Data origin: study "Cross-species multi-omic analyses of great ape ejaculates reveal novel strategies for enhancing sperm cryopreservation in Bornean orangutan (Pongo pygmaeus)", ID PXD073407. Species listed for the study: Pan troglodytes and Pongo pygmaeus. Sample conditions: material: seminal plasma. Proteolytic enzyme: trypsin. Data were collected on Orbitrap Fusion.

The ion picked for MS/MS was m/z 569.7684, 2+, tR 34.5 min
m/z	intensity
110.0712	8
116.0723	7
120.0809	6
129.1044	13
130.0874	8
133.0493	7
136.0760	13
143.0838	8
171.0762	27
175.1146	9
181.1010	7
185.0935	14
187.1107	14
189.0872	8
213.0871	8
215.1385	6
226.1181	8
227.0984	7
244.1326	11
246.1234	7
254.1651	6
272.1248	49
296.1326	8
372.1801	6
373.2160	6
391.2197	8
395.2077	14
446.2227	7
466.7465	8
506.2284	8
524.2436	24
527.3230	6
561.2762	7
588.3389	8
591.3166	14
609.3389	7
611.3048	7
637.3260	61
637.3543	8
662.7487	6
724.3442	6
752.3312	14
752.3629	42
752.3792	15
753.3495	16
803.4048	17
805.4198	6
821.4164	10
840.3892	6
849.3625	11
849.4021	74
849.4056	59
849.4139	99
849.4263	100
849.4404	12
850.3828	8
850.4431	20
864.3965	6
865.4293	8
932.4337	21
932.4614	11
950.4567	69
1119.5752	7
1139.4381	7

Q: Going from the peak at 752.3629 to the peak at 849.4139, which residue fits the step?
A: The two peaks differ by 97.0510; this matches proline (P), residue mass 97.0528.

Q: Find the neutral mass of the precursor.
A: 1137.522 Da, found by subtracting 1.00728 from the m/z and multiplying the difference by 2.

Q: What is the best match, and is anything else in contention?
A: STTPDIT(+27.99)GYR (very likely, 90%)

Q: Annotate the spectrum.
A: 136.0760 is immonium Y; 171.0762 is b2-H2O; 189.0872 is b2; 272.1248 is b3-H2O; 395.2077 is y3; 506.2284 is y4-H2O; 524.2436 is y4; 637.3260 is y5; 752.3629 is y6; 849.4139 is y7; 932.4337 is y8-H2O; 950.4567 is y8

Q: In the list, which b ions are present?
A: b2.

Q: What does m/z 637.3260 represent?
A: The peak at m/z 637.3260 is y5: the last 5 residues (ITGYR), charge 1+.

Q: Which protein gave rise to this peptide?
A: Fibronectin (FN1, A0A6D2WFV4, Pan troglodytes), residues 1198 to 1207; number of other genes with the same peptide: 1.